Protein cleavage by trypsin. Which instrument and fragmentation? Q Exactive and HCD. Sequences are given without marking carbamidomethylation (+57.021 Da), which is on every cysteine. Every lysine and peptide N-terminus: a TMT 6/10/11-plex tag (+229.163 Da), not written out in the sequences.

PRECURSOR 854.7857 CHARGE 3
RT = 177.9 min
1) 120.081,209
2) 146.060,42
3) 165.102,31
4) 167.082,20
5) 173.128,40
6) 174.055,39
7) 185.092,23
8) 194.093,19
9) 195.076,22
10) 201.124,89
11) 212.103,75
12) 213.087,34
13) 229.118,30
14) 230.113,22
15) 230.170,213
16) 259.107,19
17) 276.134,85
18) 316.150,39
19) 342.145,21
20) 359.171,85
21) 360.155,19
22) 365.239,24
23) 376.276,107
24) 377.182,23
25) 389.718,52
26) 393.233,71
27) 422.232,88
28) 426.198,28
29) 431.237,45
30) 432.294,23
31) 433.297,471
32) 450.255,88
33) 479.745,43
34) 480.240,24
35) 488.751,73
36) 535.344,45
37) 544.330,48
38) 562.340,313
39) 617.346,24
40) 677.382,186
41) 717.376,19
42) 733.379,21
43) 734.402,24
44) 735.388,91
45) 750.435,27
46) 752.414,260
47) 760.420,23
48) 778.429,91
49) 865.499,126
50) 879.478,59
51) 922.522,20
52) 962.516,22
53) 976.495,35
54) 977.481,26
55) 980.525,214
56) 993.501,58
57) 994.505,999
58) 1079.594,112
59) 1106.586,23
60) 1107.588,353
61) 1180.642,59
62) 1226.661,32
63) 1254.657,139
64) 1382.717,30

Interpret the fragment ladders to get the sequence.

For the precursor at m/z 854.7857 in charge state 3+, the neutral mass is 2561.335 Da.

In the y series, reading runs from the C-terminus and begins at water plus a proton (19.018):
y1 376.276: +357.258 = K(+229.16)
y2 433.297: +57.021 = G
y3 562.340: +129.043 = E
y4 752.414: +190.074 = W(+3.99)
y5 865.499: +113.085 = L/I
y6 980.525: +115.026 = D
y7 1079.594: +99.069 = V
y8 1180.642: +101.048 = T
From the end of the y ladder to the whole peptide (MH+): 1381.70 = a gap, not read here

b ions, from the N-terminus, starting at a proton (1.007):
b1 393.233: +392.226 = Y with the terminal +229.16
b2 450.255: +57.022 = G
b4 677.382: +227.127 = a gap consistent with A + R, or L/I + N, or Q + V
b5 778.429: +101.047 = T
b6 879.478: +101.049 = T
b7 994.505: +115.027 = D
b8 1107.588: +113.083 = L/I
b9 1254.657: +147.069 = F
b10 1382.717: +128.060 = Q

Together the steps give YG{227.127}TTDLFQTVDLW[Trp->Kynurenin]EGK, with each open stretch written as its mass. I and L are not distinguished.

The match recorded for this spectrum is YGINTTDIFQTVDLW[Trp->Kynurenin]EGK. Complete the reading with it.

IN accounts for the 227.127 gap (calc. 227.127).
Whole peptide: calculated 2561.342 Da, measured 2561.335.

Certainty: high
Marked peaks:
mz,ion
376.28,y1
433.30,y2
562.34,y3
752.41,y4
865.50,y5
980.53,y6
1079.59,y7
1180.64,y8
393.23,b1
450.26,b2
677.38,b4
778.43,b5
879.48,b6
994.51,b7
1107.59,b8
1254.66,b9
1382.72,b10
544.33,y3-H2O
734.40,y4-H2O
735.39,y4-NH3
962.52,y6-H2O
760.42,b5-H2O
976.50,b7-H2O
977.48,b7-NH3
365.24,a1
535.34,a3
750.44,a5
1226.66,a9
173.13,int. TV-CO
201.12,int. TV
212.10,int. QT-H2O
229.12,int. DI
230.11,int. QT
276.13,int. FQ
316.15,int. TVD
359.17,int. FQT-H2O
377.18,int. FQT
120.08,imm. F
230.17,intact tag